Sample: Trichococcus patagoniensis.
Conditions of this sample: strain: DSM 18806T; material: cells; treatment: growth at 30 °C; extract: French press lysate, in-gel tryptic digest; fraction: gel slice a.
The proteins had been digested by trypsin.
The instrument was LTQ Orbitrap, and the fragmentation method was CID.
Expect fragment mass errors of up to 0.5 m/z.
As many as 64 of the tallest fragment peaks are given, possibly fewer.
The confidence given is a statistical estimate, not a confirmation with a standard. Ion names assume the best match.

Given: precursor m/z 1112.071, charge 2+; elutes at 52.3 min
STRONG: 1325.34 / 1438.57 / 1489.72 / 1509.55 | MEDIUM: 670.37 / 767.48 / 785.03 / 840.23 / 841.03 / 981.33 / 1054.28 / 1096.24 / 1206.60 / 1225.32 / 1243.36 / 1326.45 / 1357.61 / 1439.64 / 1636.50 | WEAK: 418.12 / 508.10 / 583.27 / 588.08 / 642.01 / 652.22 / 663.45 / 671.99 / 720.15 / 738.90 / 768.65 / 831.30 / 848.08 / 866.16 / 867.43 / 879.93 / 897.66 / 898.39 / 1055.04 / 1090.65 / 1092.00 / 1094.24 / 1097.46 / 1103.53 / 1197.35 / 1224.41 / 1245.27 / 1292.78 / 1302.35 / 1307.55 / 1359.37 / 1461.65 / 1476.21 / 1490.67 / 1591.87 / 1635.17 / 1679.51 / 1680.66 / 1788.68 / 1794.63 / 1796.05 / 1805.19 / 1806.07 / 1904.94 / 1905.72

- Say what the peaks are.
  418.12 [y4], 588.08 [y6], 866.16 [y8], 1096.24 [y10], 1224.41 [y11], 1325.34 [y12], 663.45 [y12 2+], 1438.57 [y13], 720.15 [y13 2+], 1509.55 [y14], 1679.51 [y16], 840.23 [y16 2+], 1794.63 [y17], 897.66 [y17 2+], 1054.28 [y20 2+], 785.03 [b8], 898.39 [b9], 1357.61 [b13], 1904.94 [b18], 848.08 [y8-H2O], 831.30 [y16-H2O 2+], 583.27 [b6-H2O], 1225.32 [b12-NH3], 1788.68 [b17-NH3], 981.33 [y9 or b10-H2O], 1326.45 [y12 M+1], 1439.64 [y13 M+1], 1680.66 [y16 M+1]

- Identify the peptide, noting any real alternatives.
  DTVIDGLAITKDDFMGIVDGK (firm)

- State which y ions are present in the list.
  y4, y6, y8, y10, y11, y12, y13, y14, y16, y17 and y20.

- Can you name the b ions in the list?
  b8, b9, b13 and b18.